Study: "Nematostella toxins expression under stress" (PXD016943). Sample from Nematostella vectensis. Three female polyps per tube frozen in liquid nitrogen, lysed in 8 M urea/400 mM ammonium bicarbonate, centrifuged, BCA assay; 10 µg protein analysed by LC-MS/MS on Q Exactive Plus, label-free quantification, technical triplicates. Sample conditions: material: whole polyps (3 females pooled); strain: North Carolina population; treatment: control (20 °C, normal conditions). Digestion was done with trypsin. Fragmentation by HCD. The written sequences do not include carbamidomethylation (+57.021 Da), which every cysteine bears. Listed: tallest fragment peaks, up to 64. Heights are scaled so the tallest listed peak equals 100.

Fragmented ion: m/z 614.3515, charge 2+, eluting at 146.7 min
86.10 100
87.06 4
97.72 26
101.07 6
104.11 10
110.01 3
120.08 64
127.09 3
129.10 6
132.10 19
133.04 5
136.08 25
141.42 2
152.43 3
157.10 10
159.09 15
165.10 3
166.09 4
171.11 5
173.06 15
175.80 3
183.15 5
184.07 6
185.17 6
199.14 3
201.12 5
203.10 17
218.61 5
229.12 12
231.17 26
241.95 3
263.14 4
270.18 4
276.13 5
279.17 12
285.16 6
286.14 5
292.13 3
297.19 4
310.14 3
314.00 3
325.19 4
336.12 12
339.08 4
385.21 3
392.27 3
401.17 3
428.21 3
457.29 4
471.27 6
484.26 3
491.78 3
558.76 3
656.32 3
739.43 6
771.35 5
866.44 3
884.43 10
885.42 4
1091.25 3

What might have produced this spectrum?
VEGVDVGDLIVL
Certainty: 99%
Close rivals: none

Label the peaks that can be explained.
m/z 132.10: y1
m/z 231.17: y2
m/z 229.12: b2
m/z 286.14: b3
m/z 385.21: b4
m/z 656.32: b7
m/z 771.35: b8
m/z 884.43: b9
m/z 201.12: a2
m/z 86.10: imm. L/I